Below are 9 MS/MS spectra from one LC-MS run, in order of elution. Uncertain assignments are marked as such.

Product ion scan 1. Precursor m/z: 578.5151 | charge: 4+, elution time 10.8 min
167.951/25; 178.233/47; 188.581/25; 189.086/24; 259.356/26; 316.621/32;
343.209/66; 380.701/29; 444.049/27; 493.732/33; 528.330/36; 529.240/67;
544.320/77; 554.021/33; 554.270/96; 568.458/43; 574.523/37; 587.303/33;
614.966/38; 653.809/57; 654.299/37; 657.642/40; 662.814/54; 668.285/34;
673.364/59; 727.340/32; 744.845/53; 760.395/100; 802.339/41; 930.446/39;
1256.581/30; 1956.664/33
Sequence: SESHRKS(ph)LGSGESESESRPGK (toss-up); alternatively S(ph)ESHRKSLGSGESESESRPGK (long shot); alternatively SES(ph)HRKSLGSGESESESRPGK (long shot); alternatively SESHRKSLGS(ph)GESESESRPGK (long shot)
The peaks do not settle the modification site.
Protein's organism: Mus musculus
Peak annotations (first sequence):
189.086 a2
380.701 y7²⁺
544.320 y5
554.021 prec-H3PO4⁴⁺
662.814 b13-H3PO4²⁺
668.285 b12²⁺
673.364 y6
727.340 b14-H3PO4²⁺
744.845 y15-H3PO4²⁺
760.395 y7

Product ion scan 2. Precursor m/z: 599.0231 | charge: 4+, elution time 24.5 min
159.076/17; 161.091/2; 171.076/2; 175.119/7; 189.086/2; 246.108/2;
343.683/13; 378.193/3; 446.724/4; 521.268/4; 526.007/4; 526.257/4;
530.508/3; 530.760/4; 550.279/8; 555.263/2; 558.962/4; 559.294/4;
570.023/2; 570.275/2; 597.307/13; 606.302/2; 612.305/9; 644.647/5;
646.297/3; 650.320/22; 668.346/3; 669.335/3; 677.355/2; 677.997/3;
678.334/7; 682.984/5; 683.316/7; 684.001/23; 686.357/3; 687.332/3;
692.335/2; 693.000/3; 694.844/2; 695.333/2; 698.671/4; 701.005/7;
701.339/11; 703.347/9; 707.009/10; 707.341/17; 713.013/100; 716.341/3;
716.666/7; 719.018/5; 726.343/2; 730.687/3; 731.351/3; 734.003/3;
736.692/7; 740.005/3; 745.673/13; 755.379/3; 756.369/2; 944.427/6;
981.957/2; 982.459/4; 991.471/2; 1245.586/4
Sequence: SASTNC(cam)LRPDTSLHS(ph)PERER (very likely)
Modifications: carbamidomethylation on C6 and phosphorylation on S15 | Protein's organism: Mus musculus
Peak annotations:
159.076 b2
175.119 y1
246.108 b3
343.683 y5²⁺
378.193 y6-H3PO4²⁺
446.724 y7-H3PO4²⁺
597.307 y10-H3PO4²⁺
646.297 y10²⁺
668.346 y5-H2O
669.335 y5-NH3
682.984 y16³⁺
683.316 y16³⁺ 13C
686.357 y5
703.347 y12-H3PO4²⁺
716.666 y17³⁺
745.673 y18³⁺
755.379 y6-H3PO4

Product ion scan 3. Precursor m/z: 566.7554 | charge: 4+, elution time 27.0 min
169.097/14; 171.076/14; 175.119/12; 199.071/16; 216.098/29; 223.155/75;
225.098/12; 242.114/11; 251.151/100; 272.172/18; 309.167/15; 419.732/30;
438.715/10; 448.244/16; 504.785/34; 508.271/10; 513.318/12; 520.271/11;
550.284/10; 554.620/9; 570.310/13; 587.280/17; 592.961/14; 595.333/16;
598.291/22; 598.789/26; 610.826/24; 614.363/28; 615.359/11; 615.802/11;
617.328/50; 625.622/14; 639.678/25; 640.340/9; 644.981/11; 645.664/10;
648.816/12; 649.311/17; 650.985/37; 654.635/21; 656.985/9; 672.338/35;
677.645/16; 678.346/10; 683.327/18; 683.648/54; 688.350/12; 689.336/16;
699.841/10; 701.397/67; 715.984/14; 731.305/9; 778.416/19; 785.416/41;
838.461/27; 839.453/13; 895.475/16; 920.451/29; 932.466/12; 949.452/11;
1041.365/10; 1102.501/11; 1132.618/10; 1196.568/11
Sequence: TNSSDSERS(ph)PDLGHSTQIPR (toss-up); alternatively TNSS(ph)DSERSPDLGHSTQIPR (long shot); alternatively TNSSDS(ph)ERSPDLGHSTQIPR (long shot); alternatively TNS(ph)SDSERSPDLGHSTQIPR (long shot)
The peaks do not settle the modification site.
Protein's organism: Mus musculus
Peak annotations (first sequence):
175.119 y1
199.071 b2-NH3
216.098 b2
272.172 y2
419.732 y7²⁺
448.244 y8²⁺
504.785 y9²⁺
513.318 y4
587.280 y15³⁺
610.826 y11²⁺
614.363 y5
625.622 y16³⁺
654.635 y17³⁺
683.648 y18³⁺
701.397 y6
838.461 y7
895.475 y8
932.466 y17-H3PO4²⁺

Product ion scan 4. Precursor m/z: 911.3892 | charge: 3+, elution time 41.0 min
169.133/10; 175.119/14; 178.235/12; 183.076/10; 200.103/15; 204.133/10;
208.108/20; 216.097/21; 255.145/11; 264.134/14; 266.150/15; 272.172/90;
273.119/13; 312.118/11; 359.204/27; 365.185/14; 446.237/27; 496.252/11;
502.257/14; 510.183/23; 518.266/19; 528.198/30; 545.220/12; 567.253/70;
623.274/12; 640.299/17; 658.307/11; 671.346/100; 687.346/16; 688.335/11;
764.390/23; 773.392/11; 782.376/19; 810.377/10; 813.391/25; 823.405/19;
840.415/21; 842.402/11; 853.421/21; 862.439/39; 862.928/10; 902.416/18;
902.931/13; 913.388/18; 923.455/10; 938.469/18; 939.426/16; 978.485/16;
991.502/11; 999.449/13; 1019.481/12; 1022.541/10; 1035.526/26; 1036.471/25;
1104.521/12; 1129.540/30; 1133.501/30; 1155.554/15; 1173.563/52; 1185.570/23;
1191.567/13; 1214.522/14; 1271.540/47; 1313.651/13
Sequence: QAEDTISNASSQLSS(ph)PPTS(ph)PQSSPR (toss-up); alternatively QAEDTISNASSQLS(ph)SPPTS(ph)PQSSPR (long shot); alternatively QAEDTISNAS(ph)SQLSSPPTS(ph)PQSSPR (long shot); alternatively QAEDTISNASS(ph)QLSSPPTS(ph)PQSSPR (long shot)
The peaks do not settle the modification site.
Peak annotations (first sequence):
175.119 y1
183.076 b2-NH3
200.103 b2
216.097 int(SQ)
255.145 y2-NH3
272.172 y2
273.119 int(SNA)
312.118 b3-NH3
359.204 y3
446.237 y4
518.266 y10-H3PO4²⁺
528.198 b5-NH3
545.220 b5
567.253 y10²⁺
640.299 b6-H2O
658.307 b6
671.346 y6
913.388 b9-NH3
938.469 y9-H3PO4
1035.526 y10-H3PO4
1133.501 y10
1214.522 b12-H2O

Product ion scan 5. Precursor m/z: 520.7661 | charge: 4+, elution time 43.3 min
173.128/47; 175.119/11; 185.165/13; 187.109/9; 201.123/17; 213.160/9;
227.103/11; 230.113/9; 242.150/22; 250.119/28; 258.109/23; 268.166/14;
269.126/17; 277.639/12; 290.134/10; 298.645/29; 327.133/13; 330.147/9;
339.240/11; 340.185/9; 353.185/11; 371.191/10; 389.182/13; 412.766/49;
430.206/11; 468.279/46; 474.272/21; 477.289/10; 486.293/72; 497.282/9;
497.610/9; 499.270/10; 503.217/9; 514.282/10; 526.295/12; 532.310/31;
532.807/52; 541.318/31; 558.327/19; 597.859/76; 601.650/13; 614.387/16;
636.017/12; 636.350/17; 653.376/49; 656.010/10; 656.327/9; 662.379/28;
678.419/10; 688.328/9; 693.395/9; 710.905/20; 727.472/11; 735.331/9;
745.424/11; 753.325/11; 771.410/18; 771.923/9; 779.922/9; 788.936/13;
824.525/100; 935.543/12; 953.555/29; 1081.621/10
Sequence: NYKSS(ph)PEIQEPIKPLEK (very likely); alternatively NYKS(ph)SPEIQEPIKPLEK (long shot)
The peaks do not settle the modification site.
Modifications: phosphorylation on S5 | Protein's organism: Mus musculus
Peak annotations (first sequence):
227.103 int(PE)
230.113 int(QE-CO)
242.150 int(IQ)
250.119 a2
258.109 int(QE)
339.240 int(PIK)
340.185 int(PEI)
353.185 int(EIQ-H2O)
371.191 int(EIQ)
389.182 b3-NH3
412.766 y7²⁺
468.279 y4-H2O
474.272 y12³⁺
477.289 y8²⁺
486.293 y4
532.310 y9-H2O²⁺
532.807 y9-NH3²⁺
541.318 y9²⁺
597.859 y10²⁺
601.650 y15³⁺
614.387 y5
653.376 y11-H2O²⁺
662.379 y11²⁺
678.419 int(PIKPLE)
710.905 y12²⁺
727.472 y6
745.424 y13-H3PO4²⁺
788.936 y14-H3PO4²⁺
824.525 y7
1081.621 y9

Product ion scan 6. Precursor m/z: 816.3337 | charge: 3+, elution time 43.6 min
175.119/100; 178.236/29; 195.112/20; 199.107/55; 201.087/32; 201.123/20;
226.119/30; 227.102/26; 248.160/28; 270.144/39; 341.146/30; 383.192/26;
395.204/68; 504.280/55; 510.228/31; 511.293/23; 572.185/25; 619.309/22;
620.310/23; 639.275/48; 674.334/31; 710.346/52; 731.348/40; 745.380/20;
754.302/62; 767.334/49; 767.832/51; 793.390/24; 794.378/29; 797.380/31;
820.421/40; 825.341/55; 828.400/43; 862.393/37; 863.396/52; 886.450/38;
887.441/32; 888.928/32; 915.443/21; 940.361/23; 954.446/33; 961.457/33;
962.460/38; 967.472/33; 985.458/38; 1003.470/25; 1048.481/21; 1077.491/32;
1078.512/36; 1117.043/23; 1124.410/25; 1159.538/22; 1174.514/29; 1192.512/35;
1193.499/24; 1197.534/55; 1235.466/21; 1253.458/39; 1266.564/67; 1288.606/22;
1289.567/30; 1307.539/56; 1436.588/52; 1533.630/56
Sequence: AEAENNSGVESSGYGS(ph)PGPTWDR (toss-up); alternatively AEAENNSGVES(ph)SGYGSPGPTWDR (long shot); alternatively AEAENNSGVESS(ph)GYGSPGPTWDR (long shot); alternatively AEAENNSGVESSGY(ph)GSPGPTWDR (long shot)
The peaks do not settle the modification site.
Peak annotations (first sequence):
175.119 y1
201.087 b2
731.348 y6
828.400 y7
954.446 y9-H3PO4
Further peaks fit a co-eluting peptide: KVVDYSQFQES(ph)DDADEDYGR (3+), giving y3 395.204, y4 510.228, y5 639.275, y6 754.302, b7 820.421, y7 825.341, y8 940.361

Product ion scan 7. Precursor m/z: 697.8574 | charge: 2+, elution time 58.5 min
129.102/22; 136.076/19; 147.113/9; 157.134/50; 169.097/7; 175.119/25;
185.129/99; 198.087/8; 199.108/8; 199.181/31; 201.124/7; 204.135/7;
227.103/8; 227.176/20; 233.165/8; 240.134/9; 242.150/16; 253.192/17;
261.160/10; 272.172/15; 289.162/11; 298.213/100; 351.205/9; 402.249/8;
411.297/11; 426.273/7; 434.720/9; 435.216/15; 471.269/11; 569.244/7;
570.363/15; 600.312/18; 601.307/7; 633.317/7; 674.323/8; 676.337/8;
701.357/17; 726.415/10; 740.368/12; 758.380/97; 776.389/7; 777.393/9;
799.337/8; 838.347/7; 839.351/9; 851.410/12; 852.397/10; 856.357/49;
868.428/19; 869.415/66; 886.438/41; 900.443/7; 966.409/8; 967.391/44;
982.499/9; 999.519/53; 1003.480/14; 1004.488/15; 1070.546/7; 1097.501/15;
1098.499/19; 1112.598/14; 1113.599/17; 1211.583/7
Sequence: ALLLQGTES(ph)LNR (near certain)
Modifications: phosphorylation on S9 | Protein's organism: Mus musculus
Peak annotations:
157.134 a2
175.119 y1
185.129 b2
199.181 int(LL-CO)
227.176 int(LL)
242.150 int(LQ)
289.162 y2
298.213 b3
402.249 y3
411.297 b4
471.269 y4-H3PO4
569.244 y4
600.312 y5-H3PO4
701.357 y6-H3PO4
758.380 y7-H3PO4
799.337 y6
838.347 y7-H2O
856.357 y7
886.438 y8-H3PO4
966.409 y8-H2O
967.391 y8-NH3
999.519 y9-H3PO4
1097.501 y9
1098.499 y9 13C
1112.598 y10-H3PO4
1113.599 y10-H3PO4 13C

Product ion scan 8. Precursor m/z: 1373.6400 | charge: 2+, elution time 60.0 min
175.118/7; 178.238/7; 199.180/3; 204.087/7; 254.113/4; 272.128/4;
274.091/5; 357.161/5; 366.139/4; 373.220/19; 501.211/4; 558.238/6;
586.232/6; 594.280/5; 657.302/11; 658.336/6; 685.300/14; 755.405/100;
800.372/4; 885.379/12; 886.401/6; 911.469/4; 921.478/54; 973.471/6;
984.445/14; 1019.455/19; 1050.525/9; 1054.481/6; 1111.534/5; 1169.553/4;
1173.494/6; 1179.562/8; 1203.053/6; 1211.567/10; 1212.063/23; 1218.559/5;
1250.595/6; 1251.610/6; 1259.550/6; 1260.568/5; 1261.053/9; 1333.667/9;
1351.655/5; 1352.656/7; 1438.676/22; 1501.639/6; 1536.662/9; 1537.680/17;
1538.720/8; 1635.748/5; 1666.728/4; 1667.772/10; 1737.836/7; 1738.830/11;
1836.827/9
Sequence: LLPSSGPC(cam)VAEVSTAEEPS(ph)PPSTPTR (very likely)
Modifications: carbamidomethylation on C8 and phosphorylation on S19 | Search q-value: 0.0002 | Protein's organism: Mus musculus
Peak annotations:
175.118 y1
199.180 a2
357.161 int(PC(cam)V)
373.220 y3
586.232 int(PSSGPC(cam))
755.405 y7
911.469 b9
921.478 y9-H3PO4
1019.455 y9
1050.525 y10-H3PO4
1111.534 b11
1179.562 y11-H3PO4
1211.567 y24-H3PO4²⁺
1212.063 y24-H3PO4²⁺ 13C
1250.595 y12-H3PO4
1259.550 y11-H2O
1260.568 y24²⁺
1351.655 y13-H3PO4
1352.656 y13-H3PO4 13C
1438.676 y14-H3PO4
1536.662 y14
1635.748 y15
1737.836 y17-H3PO4
1738.830 y17-H3PO4 13C

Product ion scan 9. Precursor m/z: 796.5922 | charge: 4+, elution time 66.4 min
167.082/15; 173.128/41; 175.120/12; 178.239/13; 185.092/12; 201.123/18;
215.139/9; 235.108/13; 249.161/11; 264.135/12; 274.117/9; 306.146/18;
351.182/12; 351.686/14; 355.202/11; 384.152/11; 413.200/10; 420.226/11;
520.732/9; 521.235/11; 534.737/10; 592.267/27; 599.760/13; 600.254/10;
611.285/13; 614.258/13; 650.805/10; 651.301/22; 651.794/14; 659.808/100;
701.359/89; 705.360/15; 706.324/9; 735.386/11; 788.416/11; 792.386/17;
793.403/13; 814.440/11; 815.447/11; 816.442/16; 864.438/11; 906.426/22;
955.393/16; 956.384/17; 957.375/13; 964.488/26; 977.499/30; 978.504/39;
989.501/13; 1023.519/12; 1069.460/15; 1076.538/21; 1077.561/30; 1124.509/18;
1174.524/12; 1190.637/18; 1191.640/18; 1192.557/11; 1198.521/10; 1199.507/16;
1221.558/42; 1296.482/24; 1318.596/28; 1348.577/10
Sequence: SLTEMSSDFGHSS(ph)PPPQPPSMNSLSSENR (toss-up); alternatively SLTEMS(ph)SDFGHSSPPPQPPSMNSLSSENR (long shot); alternatively SLT(ph)EMSSDFGHSSPPPQPPSMNSLSSENR (long shot); alternatively SLTEMSS(ph)DFGHSSPPPQPPSMNSLSSENR (long shot)
The peaks do not settle the modification site.
Peak annotations (first sequence):
173.128 a2
175.120 y1
201.123 b2
413.200 b4-H2O
420.226 int(PPPQ)
592.267 y5
611.285 y11²⁺
614.258 int(PPSMNS)
650.805 y12-H2O²⁺
651.301 y12-NH3²⁺
659.808 y12²⁺
705.360 y6
792.386 y7
906.426 y8
1124.509 y10
1221.558 y11
1318.596 y12

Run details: Sampled organism(s): Mus musculus. Enzyme used for proteolysis: trypsin. Mass spectrometer: Orbitrap Fusion Lumos. Fragmentation method: HCD.